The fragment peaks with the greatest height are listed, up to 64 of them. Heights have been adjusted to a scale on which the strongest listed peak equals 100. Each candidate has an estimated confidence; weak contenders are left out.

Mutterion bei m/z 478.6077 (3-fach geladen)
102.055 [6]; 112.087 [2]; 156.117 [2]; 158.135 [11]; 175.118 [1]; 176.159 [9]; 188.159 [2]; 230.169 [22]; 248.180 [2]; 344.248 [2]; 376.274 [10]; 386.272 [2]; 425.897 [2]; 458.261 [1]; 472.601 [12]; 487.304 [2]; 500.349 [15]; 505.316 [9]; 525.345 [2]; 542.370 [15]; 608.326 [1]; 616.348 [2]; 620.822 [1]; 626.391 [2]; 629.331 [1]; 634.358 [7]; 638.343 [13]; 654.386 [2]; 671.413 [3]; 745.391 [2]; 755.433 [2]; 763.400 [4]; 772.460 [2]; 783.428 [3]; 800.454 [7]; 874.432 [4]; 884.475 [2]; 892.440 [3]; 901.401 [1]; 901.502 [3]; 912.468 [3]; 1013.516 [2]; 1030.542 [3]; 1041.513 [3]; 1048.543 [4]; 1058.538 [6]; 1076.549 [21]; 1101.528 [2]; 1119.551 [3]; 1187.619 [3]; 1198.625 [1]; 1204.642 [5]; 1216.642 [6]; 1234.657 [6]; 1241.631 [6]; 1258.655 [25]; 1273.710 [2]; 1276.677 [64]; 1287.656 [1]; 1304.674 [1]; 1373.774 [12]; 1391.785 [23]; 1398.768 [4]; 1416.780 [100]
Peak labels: 376.274 [y1 +K[+229.1629]]; 505.316 [y2 +E]; 634.358 [y3 +E]; 763.400 [y4 +E]; 892.440 [y5 +E]; 1048.543 [y6 +R]; 386.272 [b1 +[+229.1629]-R]; 542.370 [b2 +R]; 671.413 [b3 +E]; 800.454 [b4 +E]; 1058.538 [b6 +EE]; 487.304 [y2-H2O]; 616.348 [y3-H2O]; 745.391 [y4-H2O]; 874.432 [y5-H2O]; 525.345 [b2-NH3]; 654.386 [b3-NH3]; 783.428 [b4-NH3]; 912.468 [b5-NH3]; 1041.513 [b6-NH3]; 772.460 [a4]; 1030.542 [a6]; 472.601 [p-H2O+++]; 102.055 [immonium E]; 112.087 [immonium R-NH3]; 230.169 [intact tag]
Peptide call: [+229.1629]-RREEEEK[+229.1629] (99%)
PTMs: a TMT 6/10/11-plex tag on the N-terminus and a TMT 6/10/11-plex tag on K7
Chemical formula: C54[13C]8H106N16[15N]2O20
Precursor mass error: -1.9 ppm
Share of listed intensity explained: 28%
Backbone bonds with an ion: 6 of 6
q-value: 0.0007
Measured neutral mass: 1432.801 Da
Stretches of unproven order: none

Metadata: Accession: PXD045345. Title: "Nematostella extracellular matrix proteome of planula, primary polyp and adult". The biological source of the sample is Nematostella vectensis. Recorded for this sample: material: decellularized mesoglea (extracellular matrix). The protease here was trypsin. Data were collected on Q Exactive.